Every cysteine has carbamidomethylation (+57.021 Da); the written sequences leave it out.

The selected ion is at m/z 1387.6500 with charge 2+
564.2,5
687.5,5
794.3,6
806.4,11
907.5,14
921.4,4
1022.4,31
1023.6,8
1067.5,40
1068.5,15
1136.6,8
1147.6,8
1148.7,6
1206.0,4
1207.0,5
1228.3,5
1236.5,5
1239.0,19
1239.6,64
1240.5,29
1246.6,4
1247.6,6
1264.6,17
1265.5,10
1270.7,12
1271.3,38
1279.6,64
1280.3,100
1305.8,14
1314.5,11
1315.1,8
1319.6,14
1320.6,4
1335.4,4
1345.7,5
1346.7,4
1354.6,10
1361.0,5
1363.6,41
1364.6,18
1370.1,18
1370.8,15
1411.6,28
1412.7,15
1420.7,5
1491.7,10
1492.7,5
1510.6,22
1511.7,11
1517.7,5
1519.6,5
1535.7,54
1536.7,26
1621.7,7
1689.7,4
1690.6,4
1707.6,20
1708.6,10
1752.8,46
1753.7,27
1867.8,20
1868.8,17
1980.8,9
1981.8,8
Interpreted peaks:
y7: 687.5
y10: 1067.5
y12: 1239.6
y13: 1354.6
y14: 1411.6
y15: 1510.6
y17: 1752.8
y18: 1867.8
y19: 1980.8
y24(2+): 1279.6
b5: 564.2
b7: 794.3
b9: 1022.4
b10: 1136.6
b11: 1264.6
b12: 1363.6
b13: 1420.7
b14: 1535.7
b16: 1707.6
b25(2+): 1314.5
y16-NH3: 1621.7
y24-H2O(2+): 1270.7
b11-H2O: 1246.6
b11-NH3: 1247.6
b12-H2O: 1345.7
b14-H2O: 1517.7
b16-H2O: 1689.7
y9 or b8: 907.5
y10 13C: 1068.5
y12 13C: 1240.5
b11 13C: 1265.5
b12 13C: 1364.6
y14 13C: 1412.7
y15 13C: 1511.7
b14 13C: 1536.7
b16-H2O 13C: 1690.6
b16 13C: 1708.6
y17 13C: 1753.7
y18 13C: 1868.8
y19 13C: 1981.8
Proposed sequence: SEPHITELDNQVGDGDCGYTLVAGVK
Probability: 99%
Not ruled out: none
PTMs: only the fixed ones
Elemental formula: C117H184N32O44S
Calculated mass: 2773.2865 Da
Share of listed intensity explained: 70%
Source protein: Dihydroxyacetone kinase 1 (DAK1, P54838)
Position in protein: 402-427
Organism: Saccharomyces cerevisiae

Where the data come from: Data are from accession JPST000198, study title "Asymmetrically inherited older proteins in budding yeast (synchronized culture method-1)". The sample originates from Saccharomyces cerevisiae. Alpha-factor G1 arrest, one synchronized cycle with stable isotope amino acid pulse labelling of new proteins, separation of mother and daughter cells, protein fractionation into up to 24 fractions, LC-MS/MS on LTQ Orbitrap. Conditions of this sample: material: daughter cells; treatment: alpha-factor synchronization; time: one cell cycle after G1 release; fraction: fraction 2. The proteins had been digested by trypsin. The measurements were made on LTQ Orbitrap. Low-resolution MS/MS; allow 0.5 m/z on fragment masses.